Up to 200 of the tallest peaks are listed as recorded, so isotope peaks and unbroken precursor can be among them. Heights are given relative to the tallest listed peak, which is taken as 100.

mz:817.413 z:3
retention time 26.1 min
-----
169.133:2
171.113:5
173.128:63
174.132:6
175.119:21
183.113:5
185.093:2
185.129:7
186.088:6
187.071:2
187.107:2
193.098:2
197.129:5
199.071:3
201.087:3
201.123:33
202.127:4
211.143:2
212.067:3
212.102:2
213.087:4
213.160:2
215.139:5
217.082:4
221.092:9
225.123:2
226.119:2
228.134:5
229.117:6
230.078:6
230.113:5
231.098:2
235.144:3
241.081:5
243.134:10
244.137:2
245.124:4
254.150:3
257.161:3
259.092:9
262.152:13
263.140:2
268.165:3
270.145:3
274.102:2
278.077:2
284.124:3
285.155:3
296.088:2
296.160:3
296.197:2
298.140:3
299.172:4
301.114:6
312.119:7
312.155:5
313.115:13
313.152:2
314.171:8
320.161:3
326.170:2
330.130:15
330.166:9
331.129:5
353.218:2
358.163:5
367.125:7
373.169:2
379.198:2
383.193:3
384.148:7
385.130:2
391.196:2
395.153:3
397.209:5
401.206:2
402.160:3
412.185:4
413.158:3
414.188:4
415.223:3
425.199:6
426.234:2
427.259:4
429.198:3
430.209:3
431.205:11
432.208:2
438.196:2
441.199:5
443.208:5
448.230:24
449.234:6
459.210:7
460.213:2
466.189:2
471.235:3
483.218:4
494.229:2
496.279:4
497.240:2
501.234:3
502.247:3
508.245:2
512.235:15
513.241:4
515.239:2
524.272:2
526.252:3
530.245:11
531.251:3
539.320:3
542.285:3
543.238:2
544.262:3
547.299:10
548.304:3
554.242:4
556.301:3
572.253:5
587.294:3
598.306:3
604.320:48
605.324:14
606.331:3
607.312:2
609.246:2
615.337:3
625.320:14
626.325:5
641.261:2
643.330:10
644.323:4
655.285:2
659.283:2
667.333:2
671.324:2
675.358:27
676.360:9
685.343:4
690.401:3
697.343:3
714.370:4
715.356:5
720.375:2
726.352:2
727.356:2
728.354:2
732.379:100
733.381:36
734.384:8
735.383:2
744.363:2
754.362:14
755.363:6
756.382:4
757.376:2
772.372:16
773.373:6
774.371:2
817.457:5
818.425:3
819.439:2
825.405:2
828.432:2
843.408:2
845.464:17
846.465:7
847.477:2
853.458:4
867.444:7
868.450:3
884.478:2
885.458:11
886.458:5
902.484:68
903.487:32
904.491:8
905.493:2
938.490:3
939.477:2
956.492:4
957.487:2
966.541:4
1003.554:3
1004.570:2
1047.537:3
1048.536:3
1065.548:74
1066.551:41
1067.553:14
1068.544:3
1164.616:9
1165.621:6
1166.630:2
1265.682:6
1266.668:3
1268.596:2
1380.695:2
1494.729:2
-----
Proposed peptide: TVEEALEIANDTVYGLGAGVWSR
Probability: 99%
Molecular formula: C108H168N28O37
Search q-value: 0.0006
Residues the ladder does not order: T1-V2, D11-T12
Assignments:
ion	m/z
y1	175.119
y2	262.152
y3	448.230
y4	547.299
y5	604.320
y6	675.358
y7	732.379
y8	845.464
y9	902.484
y10	1065.548
y11	1164.616
y13	1380.695
y14	1494.729
b2	201.123
b3	330.166
b4	459.210
b5	530.245
b6	643.330
b7	772.372
b8	885.458
b9	956.492
y2-17	245.124
y3-17	431.205
y5-17	587.294
y7-18	714.370
y7-17	715.356
y8-17	828.432
y9-18	884.478
y10-18	1047.537
y10-18^2	524.272
b2-18	183.113
b3-18	312.155
b4-18	441.199
b5-18	512.235
b6-18	625.320
b7-18	754.362
b8-18	867.444
b9-18	938.490
b12-18	1268.596
a2	173.128
a5	502.247
a6	615.337
int GL	171.113
int AL	185.129
int AN	186.088
int YG-28	193.098
int DT-18	199.071
int EA	201.087
int LE-28	215.139
int DT	217.082
int YG	221.092
int LE-18	225.123
int GLG	228.134
int VE	229.117
int ND	230.078
int EE-28	231.098
int VY-28	235.144
int EE-18	241.081
int LE	243.134
int EE	259.092
int VY	263.140
int GAGV	285.155
int EAL-18	296.160
int IAN	299.172
int AND	301.114
int EEA-18	312.119
int EAL	314.171
int VYG	320.161
int EEA	330.130
int VEE	358.163
int YGLG	391.196
int ANDT	402.160
int ALEI	427.259
int VEEA	429.198
int GVWS	430.209
a2 13C	174.132
b2 13C	202.127
int LE 13C	244.137
y3-17 13C	432.208
y3 13C	449.234
b4 13C	460.213
b5-18 13C	513.241
b5 13C	531.251
y4 13C	548.304
y5 13C	605.324
y5 13C2	606.331
b6-18 13C	626.325
y6 13C	676.360
y7 13C	733.381
y7 13C2	734.384
y7 13C3	735.383
b7-18 13C	755.363
b7 13C	773.373
b7 13C2	774.371
y8 13C	846.465
y8 13C2	847.477
b8-18 13C	868.450
b8 13C	886.458
y9 13C	903.487
y9 13C2	904.491
y9 13C3	905.493
b9 13C	957.487
y10-18 13C	1048.536
y10 13C	1066.551
y10 13C2	1067.553
y11 13C	1165.621
y11 13C2	1166.630

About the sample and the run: The digestion used trypsin. Fragment spectra were generated by HCD and measured on Q Exactive.